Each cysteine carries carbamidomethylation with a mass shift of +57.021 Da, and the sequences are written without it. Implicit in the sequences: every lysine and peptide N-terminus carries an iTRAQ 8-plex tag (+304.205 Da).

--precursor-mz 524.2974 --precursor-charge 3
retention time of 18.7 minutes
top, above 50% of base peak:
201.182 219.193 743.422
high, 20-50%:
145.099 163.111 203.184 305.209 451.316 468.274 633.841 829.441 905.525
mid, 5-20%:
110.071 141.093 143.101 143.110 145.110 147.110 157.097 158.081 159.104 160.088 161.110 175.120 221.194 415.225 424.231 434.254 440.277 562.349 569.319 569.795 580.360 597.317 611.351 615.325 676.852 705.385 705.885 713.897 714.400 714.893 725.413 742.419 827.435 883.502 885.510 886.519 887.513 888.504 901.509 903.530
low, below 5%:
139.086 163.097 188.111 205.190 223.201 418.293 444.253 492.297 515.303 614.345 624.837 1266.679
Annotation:
y1 +K 451.32
y2 +C 611.35
y6++ 569.32
b1 +E 434.25
b4++ +REQ 424.23
b4-H2O 829.44
b4-H2O++ 415.23
intact tag 305.21
Shortlist:
- EREQLCK: 90%
Calculated mass: 1569.8758 Da | Precursor error: -3.5 ppm | Share of listed intensity explained: 12% | Protein match: dynamin GTPase (C7M84_007101, A0A3R7MEP2) | Organism: Penaeus vannamei | Measured neutral mass: 1569.870 Da

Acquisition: The sample was taken from Penaeus vannamei. Proteolytic enzyme: trypsin. Spectrometer: Q Exactive HF.